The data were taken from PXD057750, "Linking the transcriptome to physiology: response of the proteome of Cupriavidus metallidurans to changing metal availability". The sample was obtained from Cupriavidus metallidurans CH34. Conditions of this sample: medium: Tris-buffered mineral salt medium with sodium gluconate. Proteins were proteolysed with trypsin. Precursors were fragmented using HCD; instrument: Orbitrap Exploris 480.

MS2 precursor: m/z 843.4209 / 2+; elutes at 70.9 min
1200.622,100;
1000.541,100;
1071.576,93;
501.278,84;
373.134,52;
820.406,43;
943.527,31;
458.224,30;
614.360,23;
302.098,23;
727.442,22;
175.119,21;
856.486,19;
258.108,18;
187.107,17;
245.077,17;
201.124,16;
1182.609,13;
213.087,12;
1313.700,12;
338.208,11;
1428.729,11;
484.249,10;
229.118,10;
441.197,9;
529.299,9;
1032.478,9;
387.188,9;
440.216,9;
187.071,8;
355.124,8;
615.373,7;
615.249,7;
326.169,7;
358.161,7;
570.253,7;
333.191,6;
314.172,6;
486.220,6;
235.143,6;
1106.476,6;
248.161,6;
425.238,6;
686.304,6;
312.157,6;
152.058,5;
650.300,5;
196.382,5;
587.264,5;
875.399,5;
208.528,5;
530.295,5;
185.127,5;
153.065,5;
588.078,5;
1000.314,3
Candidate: AGEDIEAGSEILPAGTR
Match confidence: 0.99
Not ruled out: n/a
Mods: none
Chemical formula: C70H116N20O28
Precursor mass error: +0.3 ppm
Interpreted peaks: y12 (1200.622); y10 (1000.541); y11 (1071.576); y5 (501.278); b4 (373.134); y9 (943.527); a5 (458.224); y6 (614.360); GED internal (302.098); y7 (727.442); y1 (175.119); y8 (856.486); b3 (258.108); ED internal (245.077); DI-CO internal (201.124); y12-H2O (1182.609); y13 (1313.700); y14 (1428.729); y5-NH3 (484.249); DI internal (229.118); GSEI internal (387.188); GE internal (187.071); b4-H2O (355.124); EDI internal (358.161); y3 (333.191); IEA internal (314.172); b5 (486.220); b7 (686.304)